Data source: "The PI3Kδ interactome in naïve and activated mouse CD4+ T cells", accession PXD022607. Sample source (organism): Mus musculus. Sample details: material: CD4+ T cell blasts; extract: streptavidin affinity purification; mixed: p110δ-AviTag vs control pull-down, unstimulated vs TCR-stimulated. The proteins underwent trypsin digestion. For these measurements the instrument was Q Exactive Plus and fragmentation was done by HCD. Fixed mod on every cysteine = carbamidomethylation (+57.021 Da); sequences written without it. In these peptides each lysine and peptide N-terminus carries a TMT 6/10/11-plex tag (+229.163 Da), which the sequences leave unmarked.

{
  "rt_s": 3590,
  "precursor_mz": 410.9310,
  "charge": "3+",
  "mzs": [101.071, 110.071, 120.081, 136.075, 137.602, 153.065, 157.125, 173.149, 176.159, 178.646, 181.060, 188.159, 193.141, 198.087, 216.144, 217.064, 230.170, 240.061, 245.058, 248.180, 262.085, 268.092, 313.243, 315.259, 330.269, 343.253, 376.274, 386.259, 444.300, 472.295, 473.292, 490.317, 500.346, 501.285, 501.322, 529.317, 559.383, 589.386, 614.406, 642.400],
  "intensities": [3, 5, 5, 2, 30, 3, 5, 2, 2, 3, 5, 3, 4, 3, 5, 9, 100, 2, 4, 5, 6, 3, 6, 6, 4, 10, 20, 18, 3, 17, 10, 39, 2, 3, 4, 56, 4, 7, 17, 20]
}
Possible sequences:
1. LEGIVNK: 0.99
PTMs: only the fixed ones
Formula: C50[13C]8H101N11[15N]2O15
Calculated mass: 1229.7749 Da
Precursor error: -3.0 ppm
Explained intensity: 68%
Backbone bonds with an ion: 6 of 6
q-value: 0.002
Organism: Mus musculus
Order not fixed by the main ion series: none
Peak annotations:
m/z 230.170: cleaved tag
m/z 315.259: a1
m/z 343.253: b1
m/z 376.274: y1
m/z 444.300: a2
m/z 472.295: b2
m/z 473.292: y2-NH3
m/z 490.317: y2
m/z 501.322: a3
m/z 529.317: b3
m/z 589.386: y3
m/z 614.406: a4
m/z 642.400: b4